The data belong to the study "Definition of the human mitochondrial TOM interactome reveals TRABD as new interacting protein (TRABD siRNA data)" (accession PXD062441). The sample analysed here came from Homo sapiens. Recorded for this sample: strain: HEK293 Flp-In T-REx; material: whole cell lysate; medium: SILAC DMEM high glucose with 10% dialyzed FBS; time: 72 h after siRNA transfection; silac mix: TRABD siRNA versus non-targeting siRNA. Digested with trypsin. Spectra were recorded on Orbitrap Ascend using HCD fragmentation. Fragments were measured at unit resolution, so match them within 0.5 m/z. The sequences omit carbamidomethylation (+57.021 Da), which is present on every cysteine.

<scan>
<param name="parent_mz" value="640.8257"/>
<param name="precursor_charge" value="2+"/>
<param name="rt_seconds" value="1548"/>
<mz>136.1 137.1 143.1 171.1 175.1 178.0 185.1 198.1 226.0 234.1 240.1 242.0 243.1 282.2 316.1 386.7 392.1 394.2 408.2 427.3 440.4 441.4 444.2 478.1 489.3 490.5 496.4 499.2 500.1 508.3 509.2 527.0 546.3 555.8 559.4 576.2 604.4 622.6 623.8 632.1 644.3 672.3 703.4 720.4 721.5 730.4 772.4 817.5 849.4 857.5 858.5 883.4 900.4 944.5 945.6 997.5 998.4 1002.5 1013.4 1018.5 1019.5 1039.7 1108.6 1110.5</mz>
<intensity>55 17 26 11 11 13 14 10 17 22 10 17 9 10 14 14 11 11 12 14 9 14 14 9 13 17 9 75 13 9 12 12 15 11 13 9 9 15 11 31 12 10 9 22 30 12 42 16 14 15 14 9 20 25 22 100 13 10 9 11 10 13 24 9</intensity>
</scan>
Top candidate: AVIPQGAAESDGR(+10.01)
Chance of being right: 0.99
Calculated mass: 1279.6396 Da
Explained intensity: 40%
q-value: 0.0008
Protein match: Tyrosine-protein phosphatase non-receptor type 13 (PTPN13, Q12923)
Location: 1399-1411
Peak annotations: 185.1 y(1) | 242.0 y(2) | 444.2 y(4) | 644.3 y(6) | 772.4 y(8) | 386.7 y(8)^2+ | 900.4 y(9) | 997.5 y(10) | 499.2 y(10)^2+ | 1110.5 y(11) | 555.8 y(11)^2+ | 171.1 b(2) | 509.2 b(5) | 1039.7 b(11) | 883.4 y(9)-NH3 | 143.1 a(2) | 632.1 p-H2O^2+ | 998.4 y(10) iso1